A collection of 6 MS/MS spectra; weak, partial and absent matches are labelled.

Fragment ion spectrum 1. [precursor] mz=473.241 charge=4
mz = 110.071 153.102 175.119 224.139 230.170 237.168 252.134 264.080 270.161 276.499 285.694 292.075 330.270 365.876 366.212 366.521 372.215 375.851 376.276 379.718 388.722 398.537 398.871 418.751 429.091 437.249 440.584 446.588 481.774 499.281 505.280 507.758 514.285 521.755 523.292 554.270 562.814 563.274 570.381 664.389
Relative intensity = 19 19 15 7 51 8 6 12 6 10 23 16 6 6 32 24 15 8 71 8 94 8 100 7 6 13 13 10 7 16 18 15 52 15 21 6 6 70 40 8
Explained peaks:
* 376.276 = y1 +K[TMT6plex]
* 237.168 = y2(2+) +P
* 570.381 = y3 +P
* 285.694 = y3(2+)
* 521.755 = b7(2+)
* 388.722 = b5-H3PO4(2+)
* 437.249 = b6-H3PO4(2+)
* 563.274 = b8-H3PO4(2+)
* 110.071 = imm H
* 230.170 = intact tag
Best hit: [TMT6plex]-HRPSS[Phospho]PAT[Phospho]PPPK[TMT6plex]
Chance of being right: 90%
Other candidates: [TMT6plex]-HRPS[Phospho]SPAT[Phospho]PPPK[TMT6plex], 10%
Modifications: a TMT 6/10/11-plex tag on the N-terminus, phosphorylation on S5, phosphorylation on T8 and a TMT 6/10/11-plex tag on K12

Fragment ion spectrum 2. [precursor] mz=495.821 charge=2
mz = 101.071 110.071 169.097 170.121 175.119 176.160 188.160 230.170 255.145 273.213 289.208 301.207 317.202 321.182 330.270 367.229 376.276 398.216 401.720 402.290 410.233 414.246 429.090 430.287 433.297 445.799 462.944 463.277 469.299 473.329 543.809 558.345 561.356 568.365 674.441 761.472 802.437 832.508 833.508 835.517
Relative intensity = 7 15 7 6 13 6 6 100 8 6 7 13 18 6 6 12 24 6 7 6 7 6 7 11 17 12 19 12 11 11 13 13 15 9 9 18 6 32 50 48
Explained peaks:
* 175.119 = y1 +R
* 301.207 = b1 +[TMT6plex]-A
* 273.213 = a1
* 230.170 = intact tag
Best hit: [TMT6plex]-ALVFGVR
Chance of being right: 90%
Other candidates: n/a
Modifications: a TMT 6/10/11-plex tag on the N-terminus
Protein: Mitochondrial poly(A) polymerase (Mtpap, D3ZPN5)
Protein's organism: Rattus norvegicus

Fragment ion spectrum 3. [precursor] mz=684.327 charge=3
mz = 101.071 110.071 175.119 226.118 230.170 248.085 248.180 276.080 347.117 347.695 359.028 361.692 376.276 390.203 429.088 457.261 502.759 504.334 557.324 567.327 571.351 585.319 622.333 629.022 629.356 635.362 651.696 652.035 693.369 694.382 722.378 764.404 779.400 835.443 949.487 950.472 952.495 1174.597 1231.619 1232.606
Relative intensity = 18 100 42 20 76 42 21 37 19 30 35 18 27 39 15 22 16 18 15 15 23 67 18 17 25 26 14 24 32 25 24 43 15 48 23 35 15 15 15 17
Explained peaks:
* 175.119 = y1 +R
* 622.333 = y5
* 693.369 = y6 +A
* 764.404 = y7 +A
* 835.443 = y8 +A
* 949.487 = y9 +N
* 1174.597 = y11 +PQ
* 1231.619 = y12 +G
* 457.261 = b3-H3PO4
* 585.319 = b4-H3PO4
* 722.378 = b5-H3PO4
* 361.692 = b5-H3PO4(2+)
* 779.400 = b6-H3PO4
* 390.203 = b6-H3PO4(2+)
* 502.759 = b8-H3PO4(2+)
* 226.118 = int PQ
* 101.071 = imm Q
* 110.071 = imm H
* 230.170 = intact tag
Best hit: [TMT6plex]-TGS[Phospho]QHGPQNAAAATFQR
Chance of being right: 60%
Other candidates: [TMT6plex]-T[Phospho]GSQHGPQNAAAATFQR, 40%
Protein: Catenin delta 2 (Ctnnd2, F1M787)
Protein's organism: Rattus norvegicus

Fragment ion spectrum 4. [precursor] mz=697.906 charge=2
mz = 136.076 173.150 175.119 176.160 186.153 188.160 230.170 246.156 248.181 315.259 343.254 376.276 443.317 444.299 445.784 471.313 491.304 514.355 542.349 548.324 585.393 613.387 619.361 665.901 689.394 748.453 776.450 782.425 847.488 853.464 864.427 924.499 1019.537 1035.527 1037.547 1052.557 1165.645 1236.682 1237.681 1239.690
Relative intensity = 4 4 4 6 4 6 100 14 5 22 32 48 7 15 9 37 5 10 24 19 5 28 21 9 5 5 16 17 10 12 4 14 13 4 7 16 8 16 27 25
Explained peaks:
* 376.276 = y1 +K[TMT6plex]
* 491.304 = y2 +D
* 548.324 = y3 +G
* 619.361 = y4 +A
* 782.425 = y5 +Y
* 853.464 = y6 +A
* 924.499 = y7 +A
* 1052.557 = y8 +Q
* 343.254 = b1 +[TMT6plex]-L
* 471.313 = b2 +Q
* 542.349 = b3 +A
* 613.387 = b4 +A
* 776.450 = b5 +Y
* 847.488 = b6 +A
* 1019.537 = b8 +GD
* 1035.527 = y8-NH3
* 315.259 = a1
* 443.317 = a2
* 514.355 = a3
* 585.393 = a4
* 748.453 = a5
* 689.394 = parent-NH3(2+)
* 136.076 = imm Y
* 230.170 = intact tag
Best hit: [TMT6plex]-LQAAYAGDK[TMT6plex]
Chance of being right: 99%
Other candidates: n/a
Modifications: a TMT 6/10/11-plex tag on the N-terminus and a TMT 6/10/11-plex tag on K9

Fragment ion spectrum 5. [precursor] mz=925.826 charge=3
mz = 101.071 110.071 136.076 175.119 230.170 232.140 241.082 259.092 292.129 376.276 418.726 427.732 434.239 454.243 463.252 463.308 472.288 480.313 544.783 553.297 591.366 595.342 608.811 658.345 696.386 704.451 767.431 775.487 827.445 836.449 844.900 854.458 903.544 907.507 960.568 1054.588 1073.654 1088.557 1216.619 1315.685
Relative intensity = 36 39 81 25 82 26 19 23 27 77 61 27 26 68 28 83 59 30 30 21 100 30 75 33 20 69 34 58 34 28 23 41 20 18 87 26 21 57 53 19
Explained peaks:
* 376.276 = y1 +K[TMT6plex]
* 463.308 = y2 +S
* 591.366 = y3 +Q
* 704.451 = y4 +I
* 775.487 = y5 +A
* 903.544 = y6 +Q
* 960.568 = y7 +G
* 1073.654 = y8 +I
* 480.313 = b2 +[TMT6plex]-HI
* 595.342 = b3 +D
* 696.386 = b4 +T
* 767.431 = b5 +A
* 854.458 = b6 +S
* 427.732 = b6(2+)
* 463.252 = b7(2+) +A
* 1088.557 = b8 +Y
* 544.783 = b8(2+)
* 1216.619 = b9 +Q
* 608.811 = b9(2+)
* 1315.685 = b10 +V
* 658.345 = b10(2+)
* 836.449 = b6-H2O
* 418.726 = b6-H2O(2+)
* 454.243 = b7-H2O(2+)
* 241.082 = int EE-H2O
* 259.092 = int EE
* 292.129 = int YQ
* 101.071 = imm Q
* 110.071 = imm H
* 136.076 = imm Y
* 230.170 = intact tag
Best hit: [TMT6plex]-HIDTASAYQVEEEIGQAIQSK[TMT6plex]
Chance of being right: 99%
Other candidates: n/a
Modifications: a TMT 6/10/11-plex tag on the N-terminus and a TMT 6/10/11-plex tag on K21

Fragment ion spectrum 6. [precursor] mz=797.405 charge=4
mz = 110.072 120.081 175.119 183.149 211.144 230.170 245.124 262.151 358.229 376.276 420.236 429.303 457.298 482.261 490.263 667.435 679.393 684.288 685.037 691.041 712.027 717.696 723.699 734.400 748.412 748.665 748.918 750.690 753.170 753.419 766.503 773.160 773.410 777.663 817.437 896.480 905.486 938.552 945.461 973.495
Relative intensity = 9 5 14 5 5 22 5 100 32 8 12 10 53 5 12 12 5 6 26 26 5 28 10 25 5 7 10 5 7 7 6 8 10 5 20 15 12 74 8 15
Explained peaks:
* 175.119 = y1 +R
* 262.151 = y2 +S
* 490.263 = y4 +LD
* 973.495 = y9
* 734.400 = y13(2+)
* 358.229 = b1 +[TMT6plex]-Q
* 457.298 = b2 +V
* 667.435 = b4 +PI
* 766.503 = b5 +V
* 938.552 = b7 +GD
* 245.124 = y2-NH3
* 817.437 = y15-H3PO4(2+)
* 679.393 = b11-H3PO4(2+)
* 429.303 = a2
* 183.149 = int PI-CO
* 211.144 = int PI
* 482.261 = int PIVGD
* 230.170 = intact tag
Best hit: [TMT6plex]-QVPIVGDPPRS[Phospho]PS[Phospho]PLQRPASLDLDSR
Chance of being right: 90%
Other candidates: n/a
Modifications: a TMT 6/10/11-plex tag on the N-terminus, phosphorylation on S11 and phosphorylation on S13
Protein: Unconventional myosin-IXb (Myo9b, Q63358)
Protein's organism: Rattus norvegicus

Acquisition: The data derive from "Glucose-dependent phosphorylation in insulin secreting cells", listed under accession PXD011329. Sample source (organism): Rattus norvegicus. The proteins had been digested by trypsin. The mass spectrometer used for acquisition was LTQ Orbitrap Elite.